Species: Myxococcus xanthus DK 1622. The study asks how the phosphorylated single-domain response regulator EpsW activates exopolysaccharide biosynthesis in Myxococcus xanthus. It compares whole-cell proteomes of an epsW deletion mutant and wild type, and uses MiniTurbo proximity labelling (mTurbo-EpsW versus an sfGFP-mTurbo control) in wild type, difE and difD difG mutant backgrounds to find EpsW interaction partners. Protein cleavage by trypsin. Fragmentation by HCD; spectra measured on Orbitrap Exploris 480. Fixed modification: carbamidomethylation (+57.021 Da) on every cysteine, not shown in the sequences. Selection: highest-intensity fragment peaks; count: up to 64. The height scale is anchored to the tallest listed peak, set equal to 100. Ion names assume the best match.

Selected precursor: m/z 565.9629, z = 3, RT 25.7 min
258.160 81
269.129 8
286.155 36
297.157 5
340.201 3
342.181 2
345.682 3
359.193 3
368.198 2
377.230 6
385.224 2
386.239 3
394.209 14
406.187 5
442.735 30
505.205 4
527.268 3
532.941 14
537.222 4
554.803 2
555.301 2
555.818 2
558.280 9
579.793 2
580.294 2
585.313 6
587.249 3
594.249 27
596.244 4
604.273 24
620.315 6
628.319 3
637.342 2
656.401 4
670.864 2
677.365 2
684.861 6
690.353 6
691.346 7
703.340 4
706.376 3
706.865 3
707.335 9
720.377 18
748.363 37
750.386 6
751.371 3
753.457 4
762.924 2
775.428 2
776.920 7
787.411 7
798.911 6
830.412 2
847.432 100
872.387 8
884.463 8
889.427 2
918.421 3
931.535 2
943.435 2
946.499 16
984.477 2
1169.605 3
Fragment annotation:
ion	m/z
y15+++	532.94
b8+	872.39
y15++	798.91
y11++	585.31
y14++	750.39
y7++	377.23
y6+	656.40
y7+	753.46
b5+	527.27
y11+	1169.61
b9+	943.44
Shortlist:
1. VPAQMPPEAPPELVAK with a sodium ion in place of a proton (+21.982 Da) (unlocalised) | toss-up, 40%
2. other | toss-up, 60%
Neutral mass: 1694.867 Da